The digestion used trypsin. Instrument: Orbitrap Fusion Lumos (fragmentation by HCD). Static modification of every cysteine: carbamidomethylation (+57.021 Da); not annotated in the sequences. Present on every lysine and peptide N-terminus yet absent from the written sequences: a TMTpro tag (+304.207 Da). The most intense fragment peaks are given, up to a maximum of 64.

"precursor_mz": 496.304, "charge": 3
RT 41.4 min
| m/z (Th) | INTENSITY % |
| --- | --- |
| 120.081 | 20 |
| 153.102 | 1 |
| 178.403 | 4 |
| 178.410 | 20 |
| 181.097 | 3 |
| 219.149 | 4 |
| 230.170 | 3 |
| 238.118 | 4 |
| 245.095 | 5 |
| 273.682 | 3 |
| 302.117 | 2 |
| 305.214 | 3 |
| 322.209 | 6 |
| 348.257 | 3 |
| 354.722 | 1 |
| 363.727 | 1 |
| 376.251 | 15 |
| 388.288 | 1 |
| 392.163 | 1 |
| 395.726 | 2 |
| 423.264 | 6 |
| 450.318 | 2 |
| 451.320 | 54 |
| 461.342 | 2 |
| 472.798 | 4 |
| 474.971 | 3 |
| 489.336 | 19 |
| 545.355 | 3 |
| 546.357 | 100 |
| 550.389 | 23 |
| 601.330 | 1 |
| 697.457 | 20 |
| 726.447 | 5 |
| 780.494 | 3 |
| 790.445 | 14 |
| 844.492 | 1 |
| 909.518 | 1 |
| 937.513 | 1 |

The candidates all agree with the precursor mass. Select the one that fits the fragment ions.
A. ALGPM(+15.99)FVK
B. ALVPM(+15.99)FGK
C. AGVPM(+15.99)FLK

ALGPM(+15.99)FVK, labeled A. b and y ions with a match: 9 for A, 3 for B and 2 for C.

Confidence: 0.99
Matched peaks:
546.357 b3
451.320 y1
550.389 y2
697.457 y3
120.081 immonium F
489.336 b2
376.251 b1
790.445 b5
245.095 int(PM(+15.99))
726.447 b5-64
305.214 intact tag
348.257 a1
780.494 y4-64
474.971 precursor-64^3
302.117 int(GPM(+15.99))
461.342 a2
937.513 b6
909.518 a6
392.163 int(PM(+15.99)F)
844.492 y4